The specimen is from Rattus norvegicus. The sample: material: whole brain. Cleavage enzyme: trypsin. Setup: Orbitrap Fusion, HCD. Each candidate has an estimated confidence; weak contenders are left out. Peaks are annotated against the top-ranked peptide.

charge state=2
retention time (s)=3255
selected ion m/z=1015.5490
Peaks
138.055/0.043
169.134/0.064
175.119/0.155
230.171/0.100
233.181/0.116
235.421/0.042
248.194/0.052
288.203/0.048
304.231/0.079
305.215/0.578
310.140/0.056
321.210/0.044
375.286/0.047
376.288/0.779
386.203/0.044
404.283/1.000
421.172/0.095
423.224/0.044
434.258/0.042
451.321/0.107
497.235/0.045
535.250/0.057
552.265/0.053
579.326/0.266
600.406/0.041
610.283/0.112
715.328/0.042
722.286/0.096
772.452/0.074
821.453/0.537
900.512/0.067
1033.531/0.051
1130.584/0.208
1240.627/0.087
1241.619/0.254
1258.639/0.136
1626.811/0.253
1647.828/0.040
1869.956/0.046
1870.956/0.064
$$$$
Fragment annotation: 175.12 = y1, 288.20 = y2, 305.22 = tag ion, 310.14 = int PPD, 376.29 = a1, 404.28 = b1, 421.17 = int EYQ, 423.22 = int PPDI, 497.24 = int PVGDQ, 552.27 = int PPDIE, 579.33 = y4, 600.41 = b3, 715.33 = int PPDIEY, 772.45 = b5, 821.45 = y6, 900.51 = b6, 1033.53 = y8, 1130.58 = y9, 1240.63 = y10-H2O, 1241.62 = y10-NH3, 1258.64 = y10, 1626.81 = y14
Best match: [TMTpro]-VPVGDQPPDIEYQIR
Reliability: confident, 99%
Elemental formula: C85[13C]7H145N21[15N]2O28
Monoisotopic mass: 2029.0805 Da
Precursor error: +1.5 ppm
Bonds covered: 9 of 14
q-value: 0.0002
Source protein: Dynamin-3 (Dnm3, Q08877)
Protein's organism: Rattus norvegicus
Observed mass: 2029.083 Da
Order taken from the database: P2-V3, G4-D5, P8-D9, I10-E11, Y12-Q13